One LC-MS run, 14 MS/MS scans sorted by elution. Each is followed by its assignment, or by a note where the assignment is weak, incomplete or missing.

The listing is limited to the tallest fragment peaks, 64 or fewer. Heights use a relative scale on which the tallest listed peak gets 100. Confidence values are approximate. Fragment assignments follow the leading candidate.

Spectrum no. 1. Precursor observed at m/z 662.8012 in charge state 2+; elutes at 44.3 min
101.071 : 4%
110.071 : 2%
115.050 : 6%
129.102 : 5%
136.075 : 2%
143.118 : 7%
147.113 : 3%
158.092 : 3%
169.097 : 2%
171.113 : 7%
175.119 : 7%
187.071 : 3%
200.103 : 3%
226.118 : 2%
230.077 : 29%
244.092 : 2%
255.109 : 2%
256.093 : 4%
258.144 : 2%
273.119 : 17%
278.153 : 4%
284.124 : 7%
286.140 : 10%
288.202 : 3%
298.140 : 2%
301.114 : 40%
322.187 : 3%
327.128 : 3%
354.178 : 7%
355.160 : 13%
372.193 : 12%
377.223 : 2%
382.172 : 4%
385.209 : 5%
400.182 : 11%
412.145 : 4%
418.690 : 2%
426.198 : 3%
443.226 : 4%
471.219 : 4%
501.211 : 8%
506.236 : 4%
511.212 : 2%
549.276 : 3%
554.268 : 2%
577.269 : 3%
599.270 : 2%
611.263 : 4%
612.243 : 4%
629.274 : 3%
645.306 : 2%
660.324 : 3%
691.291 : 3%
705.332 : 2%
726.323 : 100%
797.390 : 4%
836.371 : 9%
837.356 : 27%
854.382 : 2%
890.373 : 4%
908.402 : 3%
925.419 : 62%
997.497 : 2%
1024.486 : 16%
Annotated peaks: Q immonium at 101.071 | H immonium at 110.071 | b2 at 115.050 | internal-AV-CO at 143.118 | internal-AV at 171.113 | internal-DA at 187.071 | internal-AQ at 200.103 | internal-QP at 226.118 | b3 at 230.077 | internal-GDA at 244.092 | a4 at 273.119 | internal-DAV at 286.140 | b4 at 301.114 | internal-QPQ at 354.178 | b5-H2O at 382.172 | b5 at 400.182 | y7-H2O^2 at 418.690 | a6 at 443.226 | b6 at 471.219 | y4 at 501.211 | internal-PQE(+14.02)H at 506.236 | internal-PQE(+14.02)HA at 577.269 | y5-H2O at 611.263 | y5-NH3 at 612.243 | y5 at 629.274 | y6 at 726.323 | y7-H2O at 836.371 | y7-NH3 at 837.356 | y7 at 854.382 | y8 at 925.419 | y9 at 1024.486
Proposed peptide: GGDAVAQPQE(+14.02)HAM
Estimated probability: 85%

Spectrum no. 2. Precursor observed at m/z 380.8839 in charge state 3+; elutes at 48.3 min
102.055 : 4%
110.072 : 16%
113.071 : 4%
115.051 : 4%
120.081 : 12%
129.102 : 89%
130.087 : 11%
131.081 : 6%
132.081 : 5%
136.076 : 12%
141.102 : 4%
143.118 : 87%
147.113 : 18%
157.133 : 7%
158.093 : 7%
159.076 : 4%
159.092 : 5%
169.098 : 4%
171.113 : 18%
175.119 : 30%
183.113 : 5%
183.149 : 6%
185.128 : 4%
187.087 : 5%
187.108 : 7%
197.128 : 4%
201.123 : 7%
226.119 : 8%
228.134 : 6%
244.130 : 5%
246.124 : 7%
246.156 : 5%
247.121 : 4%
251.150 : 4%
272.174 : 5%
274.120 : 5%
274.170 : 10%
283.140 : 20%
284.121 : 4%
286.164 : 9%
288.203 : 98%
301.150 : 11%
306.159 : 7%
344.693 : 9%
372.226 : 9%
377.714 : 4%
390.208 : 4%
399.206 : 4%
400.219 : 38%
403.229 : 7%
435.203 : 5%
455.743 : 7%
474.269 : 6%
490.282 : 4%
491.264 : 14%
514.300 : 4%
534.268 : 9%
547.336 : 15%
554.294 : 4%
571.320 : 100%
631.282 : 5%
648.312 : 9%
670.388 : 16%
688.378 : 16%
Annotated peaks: internal-PA-CO at 141.102 | a2 at 143.118 | y1-NH3 at 158.093 | internal-PA at 169.098 | b2 at 171.113 | y1 at 175.119 | internal-VP at 197.128 | b3 at 228.134 | internal-DK at 244.130 | y5^2 at 286.164 | y2 at 288.203 | internal-GDK at 301.150 | internal-VGDK at 400.219 | y3 at 403.229 | y4 at 474.269 | y5-NH3 at 554.294 | y5 at 571.320 | y6 at 670.388
Proposed peptide: AVGDKVPADIR
Estimated probability: 50%
Could also be: AVGDKVPADLR (50%)
Mass alone cannot separate the I and L versions.

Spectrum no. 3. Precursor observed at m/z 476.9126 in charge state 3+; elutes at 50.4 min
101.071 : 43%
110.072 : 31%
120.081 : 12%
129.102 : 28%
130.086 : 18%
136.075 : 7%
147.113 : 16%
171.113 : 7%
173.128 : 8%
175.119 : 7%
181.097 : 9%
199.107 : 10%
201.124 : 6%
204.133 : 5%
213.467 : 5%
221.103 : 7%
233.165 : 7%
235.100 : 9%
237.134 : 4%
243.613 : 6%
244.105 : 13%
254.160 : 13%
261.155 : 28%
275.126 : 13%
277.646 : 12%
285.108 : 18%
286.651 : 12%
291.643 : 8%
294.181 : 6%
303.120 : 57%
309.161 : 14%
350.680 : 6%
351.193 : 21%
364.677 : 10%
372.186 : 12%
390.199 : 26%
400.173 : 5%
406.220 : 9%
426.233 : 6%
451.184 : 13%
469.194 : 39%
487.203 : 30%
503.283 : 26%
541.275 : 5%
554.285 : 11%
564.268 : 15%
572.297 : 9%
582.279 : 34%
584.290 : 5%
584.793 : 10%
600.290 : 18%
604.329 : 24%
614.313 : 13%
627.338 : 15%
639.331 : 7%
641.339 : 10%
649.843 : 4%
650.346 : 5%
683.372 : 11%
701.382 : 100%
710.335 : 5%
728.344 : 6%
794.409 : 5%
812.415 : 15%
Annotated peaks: Q immonium at 101.071 | H immonium at 110.072 | y1-H2O at 129.102 | y1-NH3 at 130.086 | y1 at 147.113 | internal-PT-CO at 171.113 | internal-SI-CO at 173.128 | internal-PT-H2O at 181.097 | internal-PT at 199.107 | internal-SI at 201.124 | y2 at 204.133 | b4-H2O^2 at 235.100 | b4^2 at 244.105 | y3 at 261.155 | a2 at 275.126 | b2-H2O at 285.108 | b5-H2O^2 at 291.643 | b2 at 303.120 | y7^2 at 351.193 | b6^2 at 364.677 | y4-H2O at 372.186 | y4 at 390.199 | b3 at 400.173 | y8-H2O^2 at 406.220 | internal-PSIQ at 426.233 | b4-H2O at 469.194 | b4 at 487.203 | y5 at 503.283 | a5 at 572.297 | b5-H2O at 582.279 | b10^2 at 584.793 | b5 at 600.290 | y6 at 604.329 | y7-H2O at 683.372 | y7 at 701.382 | b6-H2O at 710.335 | b6 at 728.344 | y8-NH3 at 812.415
Proposed peptide: (+27.99)-HHPSIQPTLEGGK
Estimated probability: 90%

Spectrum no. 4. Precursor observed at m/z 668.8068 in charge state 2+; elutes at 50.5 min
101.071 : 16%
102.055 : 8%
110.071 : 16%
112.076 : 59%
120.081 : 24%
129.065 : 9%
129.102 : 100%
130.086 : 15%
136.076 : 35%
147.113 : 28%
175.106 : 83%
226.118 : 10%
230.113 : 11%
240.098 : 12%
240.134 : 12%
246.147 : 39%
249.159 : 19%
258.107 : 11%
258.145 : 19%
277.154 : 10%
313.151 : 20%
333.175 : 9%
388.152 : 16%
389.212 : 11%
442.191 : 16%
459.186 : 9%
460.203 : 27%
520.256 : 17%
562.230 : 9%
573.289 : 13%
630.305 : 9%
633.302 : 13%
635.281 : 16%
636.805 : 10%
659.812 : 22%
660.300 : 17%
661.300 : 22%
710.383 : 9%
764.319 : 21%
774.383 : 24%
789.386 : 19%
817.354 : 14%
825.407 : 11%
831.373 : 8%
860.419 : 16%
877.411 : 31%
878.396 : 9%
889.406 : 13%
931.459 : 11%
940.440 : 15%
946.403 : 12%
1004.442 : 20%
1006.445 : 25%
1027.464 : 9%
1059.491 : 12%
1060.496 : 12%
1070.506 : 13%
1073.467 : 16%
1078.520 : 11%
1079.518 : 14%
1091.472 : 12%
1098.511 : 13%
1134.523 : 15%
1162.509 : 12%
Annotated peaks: Q immonium at 101.071 | E immonium at 102.055 | y1-H2O at 129.102 | y1-NH3 at 130.086 | y1 at 147.113 | y2-NH3 at 258.145 | b3-H2O at 313.151 | y3 at 389.212 | b4-H2O at 442.191 | b4 at 460.203 | y4 at 520.256 | b5 at 573.289 | y5 at 635.281 | p-H2O^2 at 659.812 | p-NH3^2 at 660.300 | y6 at 764.319 | b7 at 817.354 | y7 at 877.411 | y8 at 1006.445
Proposed peptide: (+27.99)-SSKELEDMNQK
Estimated probability: 75%
Could also be: S(+27.99)SKELEDMNQK (5%); SS(+27.99)KELEDMNQK (5%)
Too few site-determining ions to place the modification firmly.

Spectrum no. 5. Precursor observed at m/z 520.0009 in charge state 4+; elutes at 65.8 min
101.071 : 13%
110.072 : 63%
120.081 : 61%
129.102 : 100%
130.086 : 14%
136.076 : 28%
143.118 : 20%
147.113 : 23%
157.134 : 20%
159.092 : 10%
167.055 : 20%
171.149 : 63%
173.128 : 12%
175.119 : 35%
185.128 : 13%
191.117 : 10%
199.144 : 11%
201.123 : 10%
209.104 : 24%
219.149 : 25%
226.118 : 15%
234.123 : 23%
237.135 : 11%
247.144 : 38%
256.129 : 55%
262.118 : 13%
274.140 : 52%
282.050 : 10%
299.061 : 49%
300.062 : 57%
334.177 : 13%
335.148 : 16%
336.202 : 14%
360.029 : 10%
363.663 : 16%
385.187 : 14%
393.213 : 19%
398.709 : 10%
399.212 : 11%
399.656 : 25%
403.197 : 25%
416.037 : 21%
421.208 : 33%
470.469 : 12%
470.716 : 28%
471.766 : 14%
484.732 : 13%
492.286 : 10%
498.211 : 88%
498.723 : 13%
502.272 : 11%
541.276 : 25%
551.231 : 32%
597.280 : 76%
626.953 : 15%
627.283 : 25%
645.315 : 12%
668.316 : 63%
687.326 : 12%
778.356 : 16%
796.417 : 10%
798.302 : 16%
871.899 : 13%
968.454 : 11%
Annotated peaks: none
Proposed peptide: unassigned

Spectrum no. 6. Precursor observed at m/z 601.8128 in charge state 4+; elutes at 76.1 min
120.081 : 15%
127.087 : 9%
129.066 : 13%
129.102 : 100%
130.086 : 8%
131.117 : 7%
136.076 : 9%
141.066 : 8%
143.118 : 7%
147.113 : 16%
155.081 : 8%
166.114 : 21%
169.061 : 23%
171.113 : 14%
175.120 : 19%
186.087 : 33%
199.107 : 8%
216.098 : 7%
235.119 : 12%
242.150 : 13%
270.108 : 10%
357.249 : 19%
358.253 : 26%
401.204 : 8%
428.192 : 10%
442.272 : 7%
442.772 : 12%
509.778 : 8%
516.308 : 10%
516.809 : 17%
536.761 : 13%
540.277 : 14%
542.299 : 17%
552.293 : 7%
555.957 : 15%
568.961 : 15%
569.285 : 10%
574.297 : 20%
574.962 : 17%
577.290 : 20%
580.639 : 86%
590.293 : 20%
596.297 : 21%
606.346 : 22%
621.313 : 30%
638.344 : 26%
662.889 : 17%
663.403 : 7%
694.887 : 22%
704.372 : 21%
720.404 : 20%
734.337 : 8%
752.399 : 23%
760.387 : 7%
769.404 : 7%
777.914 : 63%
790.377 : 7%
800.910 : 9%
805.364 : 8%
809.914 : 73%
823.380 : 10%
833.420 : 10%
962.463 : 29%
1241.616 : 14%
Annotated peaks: y2^2 at 166.114 | y1 at 175.120 | b4^2 at 242.150 | y9^2 at 574.297 | b11-NH3^2 at 577.290
Proposed peptide: KPQ(+0.98)KTTSPTAESVRPTESM(+15.99)RR
Estimated probability: 15%
Could also be: KP(+15.99)QKTTSPTAESVRPTESMRR via the M+1 peak (15%)

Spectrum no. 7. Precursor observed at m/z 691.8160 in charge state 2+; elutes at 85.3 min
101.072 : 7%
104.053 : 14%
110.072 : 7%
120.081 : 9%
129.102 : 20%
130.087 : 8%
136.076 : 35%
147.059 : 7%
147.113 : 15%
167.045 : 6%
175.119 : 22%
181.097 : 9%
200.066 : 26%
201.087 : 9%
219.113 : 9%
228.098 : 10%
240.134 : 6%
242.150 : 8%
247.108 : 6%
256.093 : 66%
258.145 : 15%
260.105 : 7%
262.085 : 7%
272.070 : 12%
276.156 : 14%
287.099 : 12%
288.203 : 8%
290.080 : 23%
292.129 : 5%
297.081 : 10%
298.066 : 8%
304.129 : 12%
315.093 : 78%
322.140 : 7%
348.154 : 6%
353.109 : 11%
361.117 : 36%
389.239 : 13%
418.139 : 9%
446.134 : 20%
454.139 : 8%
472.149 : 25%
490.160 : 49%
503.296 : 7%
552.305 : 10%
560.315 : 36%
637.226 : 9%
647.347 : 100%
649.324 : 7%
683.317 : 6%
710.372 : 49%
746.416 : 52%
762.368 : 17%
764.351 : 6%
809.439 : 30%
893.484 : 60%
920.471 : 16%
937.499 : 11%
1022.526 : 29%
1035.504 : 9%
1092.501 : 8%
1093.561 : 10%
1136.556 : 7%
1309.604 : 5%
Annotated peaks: Q immonium at 101.072 | M immonium at 104.053 | y1-H2O at 129.102 | y1-NH3 at 130.087 | Y immonium at 136.076 | y1 at 147.113 | b2 at 200.066 | y2-H2O at 258.145 | y2 at 276.156 | a3 at 287.099 | b3-H2O at 297.081 | b3-NH3 at 298.066 | internal-GTY-H2O at 304.129 | b3 at 315.093 | internal-GTY at 322.140 | internal-NDM at 361.117 | y3 at 389.239 | a4 at 418.139 | b4 at 446.134 | y4 at 552.305 | y6 at 710.372 | y7 at 809.439 | y8-NH3 at 920.471 | y8 at 937.499
Proposed peptide: (+27.99)-GNDMQVGTYIEK
Estimated probability: 85%

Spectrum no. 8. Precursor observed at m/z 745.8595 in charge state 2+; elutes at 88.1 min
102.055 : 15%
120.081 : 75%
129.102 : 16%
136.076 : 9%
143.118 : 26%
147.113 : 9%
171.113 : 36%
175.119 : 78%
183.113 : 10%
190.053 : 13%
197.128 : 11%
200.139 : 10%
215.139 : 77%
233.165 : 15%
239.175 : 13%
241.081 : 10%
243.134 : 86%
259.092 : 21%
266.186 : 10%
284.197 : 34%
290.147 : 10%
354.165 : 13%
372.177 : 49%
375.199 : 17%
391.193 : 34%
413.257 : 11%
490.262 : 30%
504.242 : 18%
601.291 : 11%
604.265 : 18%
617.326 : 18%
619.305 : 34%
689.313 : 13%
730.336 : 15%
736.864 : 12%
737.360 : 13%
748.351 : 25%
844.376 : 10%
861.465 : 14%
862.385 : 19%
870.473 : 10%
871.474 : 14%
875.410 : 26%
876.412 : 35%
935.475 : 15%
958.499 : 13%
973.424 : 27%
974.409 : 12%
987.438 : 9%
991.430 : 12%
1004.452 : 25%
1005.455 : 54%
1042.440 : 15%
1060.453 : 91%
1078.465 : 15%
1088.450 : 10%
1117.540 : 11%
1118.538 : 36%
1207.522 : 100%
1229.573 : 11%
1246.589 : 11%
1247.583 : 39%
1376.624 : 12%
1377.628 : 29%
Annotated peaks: E immonium at 102.055 | F immonium at 120.081 | a2 at 143.118 | b2 at 171.113 | y1 at 175.119 | internal-EE-H2O at 241.081 | internal-EE at 259.092 | b3-H2O at 266.186 | b3 at 284.197 | y2 at 290.147 | y3 at 391.193 | b4-H2O at 413.257 | y4 at 490.262 | y5-H2O at 601.291 | y10^2 at 604.265 | y5 at 619.305 | y12^2 at 689.313 | y6-H2O at 730.336 | y6 at 748.351 | y7-H2O at 844.376 | y7 at 862.385 | y8-H2O at 973.424 | y8-NH3 at 974.409 | y8 at 991.430 | y9-H2O at 1042.440 | y9 at 1060.453 | y10 at 1207.522 | y12 at 1377.628
Proposed peptide: IGIFS(-18.01)ENEEVTDR
Estimated probability: 85%

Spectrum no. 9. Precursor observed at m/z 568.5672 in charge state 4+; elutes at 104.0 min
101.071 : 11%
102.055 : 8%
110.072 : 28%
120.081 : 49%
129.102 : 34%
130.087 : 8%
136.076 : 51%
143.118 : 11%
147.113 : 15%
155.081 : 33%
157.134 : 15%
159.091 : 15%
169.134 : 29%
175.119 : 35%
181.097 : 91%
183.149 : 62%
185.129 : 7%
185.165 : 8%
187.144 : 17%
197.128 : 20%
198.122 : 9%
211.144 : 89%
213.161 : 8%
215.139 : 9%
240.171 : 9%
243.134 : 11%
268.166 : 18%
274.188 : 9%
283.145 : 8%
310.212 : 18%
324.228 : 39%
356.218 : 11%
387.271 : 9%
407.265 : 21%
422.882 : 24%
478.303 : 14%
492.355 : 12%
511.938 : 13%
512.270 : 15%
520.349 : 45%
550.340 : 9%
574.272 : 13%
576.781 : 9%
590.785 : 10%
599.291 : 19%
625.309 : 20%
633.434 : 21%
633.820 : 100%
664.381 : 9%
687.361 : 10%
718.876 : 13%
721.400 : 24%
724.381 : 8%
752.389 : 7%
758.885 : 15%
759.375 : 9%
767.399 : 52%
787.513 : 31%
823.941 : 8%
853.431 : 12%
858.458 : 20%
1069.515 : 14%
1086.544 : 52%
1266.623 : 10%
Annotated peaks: none
Proposed peptide: no reliable match

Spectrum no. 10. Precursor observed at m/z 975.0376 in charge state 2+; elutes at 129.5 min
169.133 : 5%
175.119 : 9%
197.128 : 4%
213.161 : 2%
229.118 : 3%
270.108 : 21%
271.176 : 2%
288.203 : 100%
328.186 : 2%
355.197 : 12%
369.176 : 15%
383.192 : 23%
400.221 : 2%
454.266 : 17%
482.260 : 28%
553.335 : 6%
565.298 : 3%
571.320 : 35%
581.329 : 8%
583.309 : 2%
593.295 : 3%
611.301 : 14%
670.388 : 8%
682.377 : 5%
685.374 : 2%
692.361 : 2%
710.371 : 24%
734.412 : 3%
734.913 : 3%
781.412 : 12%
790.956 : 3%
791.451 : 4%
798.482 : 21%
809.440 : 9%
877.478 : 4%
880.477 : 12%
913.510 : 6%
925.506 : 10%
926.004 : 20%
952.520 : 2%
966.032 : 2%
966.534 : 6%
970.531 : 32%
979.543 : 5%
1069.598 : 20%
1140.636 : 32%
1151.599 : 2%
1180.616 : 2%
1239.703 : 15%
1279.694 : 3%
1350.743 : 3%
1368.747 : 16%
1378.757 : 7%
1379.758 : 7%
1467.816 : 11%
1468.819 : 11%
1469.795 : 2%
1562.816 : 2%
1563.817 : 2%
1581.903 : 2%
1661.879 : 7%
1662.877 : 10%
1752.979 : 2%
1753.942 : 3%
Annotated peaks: a2 at 169.133 | y1 at 175.119 | b2 at 197.128 | internal-IV at 213.161 | internal-DI at 229.118 | internal-PGD at 270.108 | y2-NH3 at 271.176 | y2 at 288.203 | internal-DIV at 328.186 | b4 at 369.176 | internal-PGDI at 383.192 | internal-VGDK at 400.221 | a5 at 454.266 | b5 at 482.260 | a6 at 553.335 | y5 at 571.320 | b6 at 581.329 | internal-PGDIVE at 611.301 | y6 at 670.388 | a7 at 682.377 | b7-H2O at 692.361 | b7 at 710.371 | y14^2 at 734.412 | y14^2 M+1 at 734.913 | y15^2 at 790.956 | y15^2 M+1 at 791.451 | y7 at 798.482 | b8 at 809.440 | b9 at 880.477 | y8 at 913.510 | y18^2 at 925.506 | y18^2 M+1 at 926.004 | y9-H2O at 952.520 | p-H2O^2 at 966.032 | p-NH3^2 at 966.534 | y9 at 970.531 | b10 at 979.543 | y10 at 1069.598 | y11 at 1140.636 | b12 at 1151.599 | y12 at 1239.703 | b13 at 1279.694 | y13-H2O at 1350.743 | y13 at 1368.747 | b14 at 1378.757 | b14 M+1 at 1379.758 | y14 at 1467.816 | y14 M+1 at 1468.819 | b17 at 1661.879 | b17 M+1 at 1662.877
Proposed peptide: VPGDIVEVAVGDKVPADIR
Estimated probability: 50%
Could also be: VPGDIVEVAVGDKVPADLR (50%)
Mass alone cannot separate the I and L versions.

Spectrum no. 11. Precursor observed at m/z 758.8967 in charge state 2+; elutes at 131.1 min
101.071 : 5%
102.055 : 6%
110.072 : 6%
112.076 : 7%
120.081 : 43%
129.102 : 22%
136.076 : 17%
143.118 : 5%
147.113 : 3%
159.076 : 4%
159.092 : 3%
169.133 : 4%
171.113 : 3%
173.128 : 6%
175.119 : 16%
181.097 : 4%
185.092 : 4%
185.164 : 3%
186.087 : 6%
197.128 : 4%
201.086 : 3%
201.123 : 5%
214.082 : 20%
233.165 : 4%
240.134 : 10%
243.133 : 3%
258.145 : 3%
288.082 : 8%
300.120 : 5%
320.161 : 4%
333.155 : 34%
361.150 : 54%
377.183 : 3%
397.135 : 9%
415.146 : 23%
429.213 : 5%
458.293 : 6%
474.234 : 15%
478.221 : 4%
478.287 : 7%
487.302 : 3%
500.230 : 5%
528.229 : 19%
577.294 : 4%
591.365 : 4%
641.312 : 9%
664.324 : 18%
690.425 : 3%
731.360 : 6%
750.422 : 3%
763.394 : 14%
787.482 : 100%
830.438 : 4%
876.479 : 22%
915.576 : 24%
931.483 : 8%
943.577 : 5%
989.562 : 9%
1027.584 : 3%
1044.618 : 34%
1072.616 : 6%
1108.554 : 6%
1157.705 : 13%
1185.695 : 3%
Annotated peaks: E immonium at 102.055 | y1 at 175.119 | b2 at 185.092 | internal-GDD at 288.082 | b3 at 300.120 | b4-H2O at 397.135 | b4 at 415.146 | y4 at 478.221 | b5 at 528.229 | y5 at 577.294 | b6 at 641.312 | y6 at 664.324 | y7 at 763.394 | y8 at 876.479 | y9 at 989.562
Proposed peptide: (+27.99)-VGDDLILVSVSSER
Estimated probability: 85%

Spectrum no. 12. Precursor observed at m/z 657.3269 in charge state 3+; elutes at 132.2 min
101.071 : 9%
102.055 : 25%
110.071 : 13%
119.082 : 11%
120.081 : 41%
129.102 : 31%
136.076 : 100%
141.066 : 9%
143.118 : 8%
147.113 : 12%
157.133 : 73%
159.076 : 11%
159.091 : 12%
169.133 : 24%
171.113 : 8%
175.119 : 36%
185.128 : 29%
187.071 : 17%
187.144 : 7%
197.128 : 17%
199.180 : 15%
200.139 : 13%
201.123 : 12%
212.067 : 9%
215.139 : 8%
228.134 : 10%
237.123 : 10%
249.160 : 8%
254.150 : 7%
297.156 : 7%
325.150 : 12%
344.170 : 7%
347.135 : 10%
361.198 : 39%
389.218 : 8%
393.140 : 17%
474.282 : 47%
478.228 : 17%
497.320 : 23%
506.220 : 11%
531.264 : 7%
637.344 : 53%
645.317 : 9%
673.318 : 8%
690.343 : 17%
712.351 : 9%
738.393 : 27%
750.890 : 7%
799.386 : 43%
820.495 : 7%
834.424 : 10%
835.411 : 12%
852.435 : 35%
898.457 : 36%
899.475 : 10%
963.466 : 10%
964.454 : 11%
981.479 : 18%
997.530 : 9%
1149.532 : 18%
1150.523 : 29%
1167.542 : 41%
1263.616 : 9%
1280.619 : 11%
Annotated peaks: E immonium at 102.055 | Y immonium at 136.076 | internal-LG-CO at 143.118 | a2 at 157.133 | internal-GE-CO at 159.076 | W immonium at 159.091 | internal-LG at 171.113 | y1 at 175.119 | b2 at 185.128 | internal-GE at 187.071 | internal-NI-CO at 200.139 | internal-NI at 228.134 | y2-NH3 at 344.170 | y2 at 361.198 | internal-YS(+27.99)N at 393.140 | y3 at 474.282 | internal-LYS(+27.99)N at 506.220 | y4 at 637.344 | b6-NH3 at 673.318 | b6 at 690.343 | y5 at 738.393 | y6-H2O at 834.424 | y6-NH3 at 835.411 | y6 at 852.435 | y7-H2O at 963.466 | y7-NH3 at 964.454 | y7 at 981.479 | y9-H2O at 1149.532 | y9-NH3 at 1150.523 | y9 at 1167.542 | y10 at 1280.619
Proposed peptide: ALYS(+27.99)NILGEENTYLWR
Estimated probability: 75%
Could also be: (+27.99)-ALYSNILGEENTYLWR (5%)
Too few site-determining ions to place the modification firmly.

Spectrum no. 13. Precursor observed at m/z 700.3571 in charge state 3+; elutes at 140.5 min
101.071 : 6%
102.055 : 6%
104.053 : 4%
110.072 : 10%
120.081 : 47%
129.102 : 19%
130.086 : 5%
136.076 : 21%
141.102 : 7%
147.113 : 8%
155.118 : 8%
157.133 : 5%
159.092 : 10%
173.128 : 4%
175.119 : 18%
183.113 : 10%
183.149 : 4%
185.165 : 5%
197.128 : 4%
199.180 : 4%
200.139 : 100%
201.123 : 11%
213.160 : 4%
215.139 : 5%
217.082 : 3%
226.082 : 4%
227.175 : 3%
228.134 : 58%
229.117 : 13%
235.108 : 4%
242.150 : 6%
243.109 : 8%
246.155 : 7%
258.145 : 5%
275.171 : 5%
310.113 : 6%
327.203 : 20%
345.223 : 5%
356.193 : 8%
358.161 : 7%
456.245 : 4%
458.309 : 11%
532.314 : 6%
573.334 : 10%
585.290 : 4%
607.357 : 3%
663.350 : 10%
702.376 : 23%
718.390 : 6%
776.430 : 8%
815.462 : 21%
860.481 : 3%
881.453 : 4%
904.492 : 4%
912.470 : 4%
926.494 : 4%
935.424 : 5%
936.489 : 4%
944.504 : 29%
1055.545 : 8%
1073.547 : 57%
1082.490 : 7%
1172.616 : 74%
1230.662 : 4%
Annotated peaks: Q immonium at 101.071 | E immonium at 102.055 | M immonium at 104.053 | H immonium at 110.072 | F immonium at 120.081 | y1-H2O at 129.102 | y1-NH3 at 130.086 | y1 at 147.113 | y2-NH3 at 258.145 | y2 at 275.171 | b3-H2O at 310.113 | y5 at 532.314 | y6 at 663.350 | y7 at 776.430 | y8 at 904.492 | b8 at 935.424 | b9 at 1082.490
Proposed peptide: (+27.99)-NGQVELHEFLQLMSAVQK
Estimated probability: 35%

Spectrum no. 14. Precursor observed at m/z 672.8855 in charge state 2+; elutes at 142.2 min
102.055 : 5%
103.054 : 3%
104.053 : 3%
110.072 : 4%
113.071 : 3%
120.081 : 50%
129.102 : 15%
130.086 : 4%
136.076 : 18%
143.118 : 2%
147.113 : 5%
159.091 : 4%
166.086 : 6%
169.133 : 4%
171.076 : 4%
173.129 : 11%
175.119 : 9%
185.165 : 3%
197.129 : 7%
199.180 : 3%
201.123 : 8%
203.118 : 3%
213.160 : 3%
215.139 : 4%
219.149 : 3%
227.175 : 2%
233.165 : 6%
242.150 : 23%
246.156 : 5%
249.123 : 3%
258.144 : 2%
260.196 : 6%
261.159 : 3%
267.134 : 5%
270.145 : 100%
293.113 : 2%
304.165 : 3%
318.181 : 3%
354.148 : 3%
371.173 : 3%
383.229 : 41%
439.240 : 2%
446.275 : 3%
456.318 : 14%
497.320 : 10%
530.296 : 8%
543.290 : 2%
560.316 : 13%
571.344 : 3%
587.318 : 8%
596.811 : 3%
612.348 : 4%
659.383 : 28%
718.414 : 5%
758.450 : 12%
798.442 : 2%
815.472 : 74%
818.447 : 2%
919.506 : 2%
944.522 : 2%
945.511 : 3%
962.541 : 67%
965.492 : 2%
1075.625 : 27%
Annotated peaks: F immonium at 120.081 | b2 at 171.076 | internal-TV-CO at 173.129 | y1 at 175.119 | internal-VL-CO at 185.165 | internal-TV at 201.123 | internal-VL at 213.160 | internal-LF-CO at 233.165 | a3 at 242.150 | y2 at 246.156 | internal-LF at 261.159 | b3 at 270.145 | internal-FGV at 304.165 | internal-LFG at 318.181 | b4 at 383.229 | y4 at 446.275 | b5 at 530.296 | y5-NH3 at 543.290 | y5 at 560.316 | b6 at 587.318 | y6 at 659.383 | y7 at 758.450 | y8-NH3 at 798.442 | y8 at 815.472 | y9-H2O at 944.522 | y9-NH3 at 945.511 | y9 at 962.541 | y10 at 1075.625
Proposed peptide: (+27.99)-AAVLFGVVNTVAR
Estimated probability: 90%

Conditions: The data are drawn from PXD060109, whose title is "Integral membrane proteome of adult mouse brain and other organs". Sample source (organism): Mus musculus. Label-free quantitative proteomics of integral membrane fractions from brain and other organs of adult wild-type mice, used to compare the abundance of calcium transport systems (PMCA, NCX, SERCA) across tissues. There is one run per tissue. Sample conditions: genotype: wild type; material: skeletal muscle; extract: integral membrane fraction (carbonate-extracted); time: adult. The digest was prepared with trypsin.